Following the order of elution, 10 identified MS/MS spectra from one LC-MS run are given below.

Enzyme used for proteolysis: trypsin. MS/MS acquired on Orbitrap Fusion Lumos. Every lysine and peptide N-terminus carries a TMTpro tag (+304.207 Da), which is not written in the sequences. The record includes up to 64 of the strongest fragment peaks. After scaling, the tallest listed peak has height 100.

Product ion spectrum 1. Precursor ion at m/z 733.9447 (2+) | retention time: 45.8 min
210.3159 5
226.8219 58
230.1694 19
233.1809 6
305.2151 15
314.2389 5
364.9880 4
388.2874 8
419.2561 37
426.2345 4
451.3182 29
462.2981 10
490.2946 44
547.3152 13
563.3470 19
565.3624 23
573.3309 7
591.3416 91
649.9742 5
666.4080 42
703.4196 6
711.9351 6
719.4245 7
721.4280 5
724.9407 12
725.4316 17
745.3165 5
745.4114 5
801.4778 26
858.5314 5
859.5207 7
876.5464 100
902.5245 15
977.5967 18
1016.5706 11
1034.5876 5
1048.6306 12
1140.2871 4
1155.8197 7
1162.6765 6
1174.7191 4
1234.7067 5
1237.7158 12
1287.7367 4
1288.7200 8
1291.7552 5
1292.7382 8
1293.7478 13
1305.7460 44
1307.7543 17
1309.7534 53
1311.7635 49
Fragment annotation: 451.3182 [y1 +K], 565.3624 [y2 +N], 666.4080 [y3 +T], 876.5464 [y5 +PI], 977.5967 [y6 +T], 1048.6306 [y7 +A], 419.2561 [b1 +N], 490.2946 [b2 +A], 591.3416 [b3 +T], 801.4778 [b5 +PI], 902.5245 [b6 +T], 1016.5706 [b7 +N], 858.5314 [y5-H2O], 859.5207 [y5-NH3], 573.3309 [b3-H2O], 462.2981 [a2], 563.3470 [a3], 724.9407 [p-H2O++], 725.4316 [p-NH3++], 426.2345 [internal-PITN], 305.2151 [whole tag]
Proposed peptides: {"NATPITNK": "99%"}

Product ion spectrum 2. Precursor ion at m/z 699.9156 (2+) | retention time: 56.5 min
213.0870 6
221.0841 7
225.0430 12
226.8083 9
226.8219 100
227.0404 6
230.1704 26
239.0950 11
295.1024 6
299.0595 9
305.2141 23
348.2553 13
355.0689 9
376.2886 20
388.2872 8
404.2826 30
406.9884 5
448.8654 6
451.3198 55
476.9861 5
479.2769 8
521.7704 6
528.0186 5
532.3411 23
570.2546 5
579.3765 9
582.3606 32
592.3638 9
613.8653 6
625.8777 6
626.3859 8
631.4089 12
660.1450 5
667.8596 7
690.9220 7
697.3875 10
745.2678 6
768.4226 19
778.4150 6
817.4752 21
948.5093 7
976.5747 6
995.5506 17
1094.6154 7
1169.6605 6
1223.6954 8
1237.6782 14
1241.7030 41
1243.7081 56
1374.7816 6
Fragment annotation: 451.3198 [y1 +K], 582.3606 [y2 +M], 697.3875 [y3 +D], 768.4226 [y4 +A], 995.5506 [y6 +QV], 404.2826 [b1 +V], 532.3411 [b2 +Q], 631.4089 [b3 +V], 817.4752 [b5 +AD], 948.5093 [b6 +M], 376.2886 [a1], 305.2141 [whole tag]
Proposed peptides: {"VQVADMK": "99%"}

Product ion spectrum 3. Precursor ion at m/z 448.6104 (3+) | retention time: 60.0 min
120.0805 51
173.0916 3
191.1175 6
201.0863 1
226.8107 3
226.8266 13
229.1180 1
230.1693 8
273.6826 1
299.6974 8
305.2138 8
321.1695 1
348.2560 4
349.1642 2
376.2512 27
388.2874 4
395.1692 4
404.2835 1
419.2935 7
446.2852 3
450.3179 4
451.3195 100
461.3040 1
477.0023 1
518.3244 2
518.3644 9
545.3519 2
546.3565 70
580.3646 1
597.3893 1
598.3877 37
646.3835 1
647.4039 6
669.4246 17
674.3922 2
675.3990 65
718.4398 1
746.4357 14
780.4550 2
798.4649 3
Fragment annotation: 451.3195 [y1 +K], 598.3877 [y2 +F], 299.6974 [y2++], 669.4246 [y3 +A], 798.4649 [y4 +E], 376.2512 [b1 +A], 546.3565 [b3 +AV], 675.3990 [b4 +E], 746.4357 [b5 +A], 780.4550 [y4-H2O], 348.2560 [a1], 419.2935 [a2], 518.3644 [a3], 647.4039 [a4], 718.4398 [a5], 173.0916 [internal-EA-CO], 201.0863 [internal-EA], 229.1180 [internal-VE], 120.0805 [immonium F], 305.2138 [whole tag]
Proposed peptides: {"AAVEAFK": "98%"}

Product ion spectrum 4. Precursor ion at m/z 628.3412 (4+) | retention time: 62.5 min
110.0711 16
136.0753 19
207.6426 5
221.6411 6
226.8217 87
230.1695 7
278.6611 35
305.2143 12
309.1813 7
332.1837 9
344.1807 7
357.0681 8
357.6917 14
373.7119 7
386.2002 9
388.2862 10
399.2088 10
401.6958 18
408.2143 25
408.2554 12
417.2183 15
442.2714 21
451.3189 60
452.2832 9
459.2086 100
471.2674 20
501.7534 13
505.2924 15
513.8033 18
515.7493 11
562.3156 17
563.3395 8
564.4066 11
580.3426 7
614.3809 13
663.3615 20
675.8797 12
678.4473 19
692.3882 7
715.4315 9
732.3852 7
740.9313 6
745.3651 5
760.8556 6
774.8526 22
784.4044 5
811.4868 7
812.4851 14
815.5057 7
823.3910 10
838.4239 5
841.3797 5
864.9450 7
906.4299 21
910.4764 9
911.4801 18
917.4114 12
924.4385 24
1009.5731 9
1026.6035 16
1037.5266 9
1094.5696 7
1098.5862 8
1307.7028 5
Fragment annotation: 451.3189 [y1 +K], 564.4066 [y2 +I], 678.4473 [y3 +N], 815.5057 [y4 +H], 408.2554 [y4++], 1026.6035 [y6 +PN], 513.8033 [y6++], 563.3395 [y7++ +V], 740.9313 [y10++ +LQN], 442.2714 [b1 +H], 221.6411 [b1++], 278.6611 [b2++ +N], 344.1807 [b3++ +M], 401.6958 [b4++ +D], 917.4114 [b5 +D], 459.2086 [b5++], 515.7493 [b6++ +I], 1009.5731 [y6-NH3], 505.2924 [y6-NH3++], 675.8797 [y9-NH3++], 110.0711 [immonium H], 305.2143 [whole tag]
Proposed peptides: {"HNMDDILQNVPNHNIK": "99%"}

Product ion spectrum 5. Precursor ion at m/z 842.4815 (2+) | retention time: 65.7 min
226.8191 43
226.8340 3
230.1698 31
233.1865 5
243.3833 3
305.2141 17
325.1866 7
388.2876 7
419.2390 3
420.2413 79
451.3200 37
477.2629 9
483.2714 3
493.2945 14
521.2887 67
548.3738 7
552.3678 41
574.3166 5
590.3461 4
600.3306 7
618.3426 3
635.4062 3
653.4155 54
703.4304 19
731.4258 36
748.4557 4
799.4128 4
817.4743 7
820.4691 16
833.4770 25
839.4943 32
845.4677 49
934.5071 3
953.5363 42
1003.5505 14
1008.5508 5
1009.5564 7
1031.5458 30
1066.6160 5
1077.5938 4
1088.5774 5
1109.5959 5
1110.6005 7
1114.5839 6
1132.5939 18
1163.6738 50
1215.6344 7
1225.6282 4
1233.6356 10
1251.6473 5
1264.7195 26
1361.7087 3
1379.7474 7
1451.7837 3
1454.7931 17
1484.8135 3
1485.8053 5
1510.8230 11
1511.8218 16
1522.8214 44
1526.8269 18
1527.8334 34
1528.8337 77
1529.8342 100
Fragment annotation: 451.3200 [y1 +K], 552.3678 [y2 +T], 653.4155 [y3 +T], 839.4943 [y4 +W], 953.5363 [y5 +N], 1066.6160 [y6 +I], 1163.6738 [y7 +P], 1264.7195 [y8 +T], 420.2413 [b1 +D], 521.2887 [b2 +T], 618.3426 [b3 +P], 731.4258 [b4 +I], 845.4677 [b5 +N], 1031.5458 [b6 +W], 1132.5939 [b7 +T], 1233.6356 [b8 +T], 635.4062 [y3-H2O], 600.3306 [b3-H2O], 1114.5839 [b7-H2O], 1215.6344 [b8-H2O], 493.2945 [a2], 590.3461 [a3], 703.4304 [a4], 817.4743 [a5], 1003.5505 [a6], 833.4770 [p-H2O++], 325.1866 [internal-PIN], 305.2141 [whole tag]
Proposed peptides: {"DTPINWTTK": "99%"}

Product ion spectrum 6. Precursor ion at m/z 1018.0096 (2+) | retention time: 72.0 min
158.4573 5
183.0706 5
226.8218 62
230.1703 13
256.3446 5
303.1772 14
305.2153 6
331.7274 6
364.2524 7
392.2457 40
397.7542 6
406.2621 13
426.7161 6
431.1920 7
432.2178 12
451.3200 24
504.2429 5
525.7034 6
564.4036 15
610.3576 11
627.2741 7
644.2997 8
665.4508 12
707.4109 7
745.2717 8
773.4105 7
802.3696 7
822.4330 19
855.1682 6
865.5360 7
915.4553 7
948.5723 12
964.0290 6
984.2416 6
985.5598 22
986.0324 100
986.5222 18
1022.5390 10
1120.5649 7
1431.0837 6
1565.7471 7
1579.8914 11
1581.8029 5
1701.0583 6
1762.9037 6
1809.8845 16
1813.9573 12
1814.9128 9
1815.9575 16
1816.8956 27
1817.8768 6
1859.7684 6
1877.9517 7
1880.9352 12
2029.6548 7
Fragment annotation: 303.1772 [y2 +QR], 432.2178 [y3 +E], 644.2997 [y5 +PD], 802.3696 [y7 +GT], 915.4553 [y8 +I], 406.2621 [b1 +T], 610.3576 [b3 +GF], 773.4105 [b4 +Y], 1120.5649 [b7 +M(ox)SL], 627.2741 [y5-NH3], 305.2153 [whole tag]
Proposed peptides: {"TGFYM(ox)SLIGTPDEQR": "90%"}

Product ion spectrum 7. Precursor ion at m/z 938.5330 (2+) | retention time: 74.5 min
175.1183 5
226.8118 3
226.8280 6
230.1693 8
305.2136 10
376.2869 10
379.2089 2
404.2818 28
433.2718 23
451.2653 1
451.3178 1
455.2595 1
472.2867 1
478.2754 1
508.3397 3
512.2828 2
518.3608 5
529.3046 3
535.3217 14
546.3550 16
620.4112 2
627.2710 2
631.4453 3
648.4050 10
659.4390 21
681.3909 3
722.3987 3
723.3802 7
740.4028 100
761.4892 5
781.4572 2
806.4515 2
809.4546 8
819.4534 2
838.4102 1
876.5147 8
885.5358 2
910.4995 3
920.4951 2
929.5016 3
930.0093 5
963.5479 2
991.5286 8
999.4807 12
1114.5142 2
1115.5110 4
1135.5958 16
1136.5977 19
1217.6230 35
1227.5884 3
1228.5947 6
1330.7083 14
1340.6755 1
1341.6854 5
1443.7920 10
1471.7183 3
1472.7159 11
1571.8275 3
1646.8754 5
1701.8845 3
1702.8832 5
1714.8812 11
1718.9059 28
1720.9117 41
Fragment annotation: 175.1183 [y1 +R], 379.2089 [y3 +GF], 478.2754 [y4 +V], 806.4515 [y7 +SQI], 920.4951 [y8 +N], 991.5286 [y9 +A], 1217.6230 [y11 +PE], 1330.7083 [y12 +L], 1443.7920 [y13 +I], 722.3987 [y13++], 433.2718 [b1 +Q], 546.3550 [b2 +I], 659.4390 [b3 +L], 885.5358 [b5 +PE], 518.3608 [a2], 631.4453 [a3], 930.0093 [p-NH3++], 627.2710 [internal-PEANSQ], 305.2136 [whole tag]
Proposed peptides: {"QILPEANSQIVGFR": "99%"}
Probably co-isolated: VMILDSGDPNGPLSR, 2+, precursor 938.00. Ions: 472.2867 [y4], 529.3046 [y5], 535.3217 [b2], 648.4050 [b3], 740.4028 [y7], 761.4892 [b4], 876.5147 [b5], 963.5479 [b6], 999.4807 [y10], 1114.5142 [y11], 1135.5958 [b8], 1227.5884 [y12], 1340.6755 [y13], 1471.7183 [y14]

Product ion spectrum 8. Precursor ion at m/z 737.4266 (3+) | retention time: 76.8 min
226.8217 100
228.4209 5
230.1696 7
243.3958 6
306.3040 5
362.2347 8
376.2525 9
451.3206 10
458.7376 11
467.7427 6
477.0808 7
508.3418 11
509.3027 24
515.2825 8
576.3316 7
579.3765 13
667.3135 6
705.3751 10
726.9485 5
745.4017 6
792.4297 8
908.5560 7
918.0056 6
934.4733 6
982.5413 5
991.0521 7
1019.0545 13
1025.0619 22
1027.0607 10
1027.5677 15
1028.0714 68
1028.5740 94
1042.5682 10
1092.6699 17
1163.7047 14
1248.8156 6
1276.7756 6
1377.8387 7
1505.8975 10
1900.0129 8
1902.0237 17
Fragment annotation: 908.5560 [y5], 1092.6699 [y7 +AL], 1163.7047 [y8 +A], 1276.7756 [y9 +L], 1377.8387 [y10 +T], 1505.8975 [y11 +Q], 918.0056 [y14++ +EAE], 376.2525 [b1 +A], 576.3316 [b3 +EA], 705.3751 [b4 +E], 934.4733 [b6 +QT]
Proposed peptides: {"AEAEQTLAALTEKAR": "99%"}

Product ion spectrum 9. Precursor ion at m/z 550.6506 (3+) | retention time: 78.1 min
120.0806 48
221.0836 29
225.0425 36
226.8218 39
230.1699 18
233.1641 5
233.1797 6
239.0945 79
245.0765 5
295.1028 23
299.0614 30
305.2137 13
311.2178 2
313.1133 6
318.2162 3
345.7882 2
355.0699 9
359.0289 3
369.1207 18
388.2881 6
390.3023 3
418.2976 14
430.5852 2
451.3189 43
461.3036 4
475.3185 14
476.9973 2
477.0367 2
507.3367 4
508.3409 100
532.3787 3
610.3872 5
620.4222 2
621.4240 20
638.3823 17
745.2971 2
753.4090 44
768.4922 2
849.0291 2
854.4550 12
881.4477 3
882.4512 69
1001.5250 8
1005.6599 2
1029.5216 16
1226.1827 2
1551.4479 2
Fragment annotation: 451.3189 [y1 +K], 508.3409 [y2 +G], 621.4240 [y3 +L], 311.2178 [y3++], 768.4922 [y4 +F], 418.2976 [b1 +L], 475.3185 [b2 +G], 638.3823 [b3 +Y], 753.4090 [b4 +D], 882.4512 [b5 +E], 1029.5216 [b6 +F], 390.3023 [a1], 610.3872 [a3], 854.4550 [a5], 1001.5250 [a6], 245.0765 [internal-DE], 120.0806 [immonium F], 305.2137 [whole tag]
Proposed peptides: {"LGYDEFLGK": "99%"}

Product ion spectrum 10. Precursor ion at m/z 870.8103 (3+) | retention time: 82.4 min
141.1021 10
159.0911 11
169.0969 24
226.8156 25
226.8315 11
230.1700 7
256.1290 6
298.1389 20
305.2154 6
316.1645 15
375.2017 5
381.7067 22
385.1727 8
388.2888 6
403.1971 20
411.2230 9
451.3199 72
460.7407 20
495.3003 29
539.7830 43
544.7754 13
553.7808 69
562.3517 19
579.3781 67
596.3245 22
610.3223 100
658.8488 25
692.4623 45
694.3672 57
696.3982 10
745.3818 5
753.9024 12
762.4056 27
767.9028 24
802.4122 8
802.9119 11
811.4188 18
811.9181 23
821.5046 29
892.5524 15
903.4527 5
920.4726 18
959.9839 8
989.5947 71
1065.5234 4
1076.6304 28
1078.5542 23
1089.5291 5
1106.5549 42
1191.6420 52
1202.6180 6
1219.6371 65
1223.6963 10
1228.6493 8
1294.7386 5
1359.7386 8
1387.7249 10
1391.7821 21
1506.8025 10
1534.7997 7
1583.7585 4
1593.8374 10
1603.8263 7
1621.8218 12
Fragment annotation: 451.3199 [y1 +K], 579.3781 [y2 +Q], 692.4623 [y3 +L], 821.5046 [y4 +E], 989.5947 [y6 +PA], 495.3003 [y6++], 1076.6304 [y7 +S], 1223.6963 [y8 +F], 1294.7386 [y9 +A], 1391.7821 [y10 +P], 696.3982 [y10++], 762.4056 [b4], 381.7067 [b4++], 920.4726 [b6 +AS], 460.7407 [b6++], 1106.5549 [b7 +W], 553.7808 [b7++], 1219.6371 [b8 +L], 610.3223 [b8++], 658.8488 [b9++ +P], 1387.7249 [b10 +A], 694.3672 [b10++], 1534.7997 [b11 +F], 767.9028 [b11++], 1621.8218 [b12 +S], 811.4188 [b12++], 959.9839 [b15++ +PAE], 562.3517 [y2-NH3], 745.3818 [b4-NH3], 903.4527 [b6-NH3], 1089.5291 [b7-NH3], 544.7754 [b7-H2O++], 1202.6180 [b8-NH3], 1603.8263 [b12-H2O], 802.4122 [b12-H2O++], 802.9119 [b12-NH3++], 1078.5542 [a7], 1191.6420 [a8], 1359.7386 [a10], 1506.8025 [a11], 1593.8374 [a12], 141.1021 [internal-PA-CO], 169.0969 [internal-PA], 256.1290 [internal-SPA], 298.1389 [internal-PAE], 316.1645 [internal-PAF], 385.1727 [internal-SPAE], 403.1971 [internal-PAFS], 411.2230 [internal-PAEL], 159.0911 [immonium W], 305.2154 [whole tag], 811.9181 [b12++ iso1]
Proposed peptides: {"RGEDASWLPAFSPAELQK": "99%"}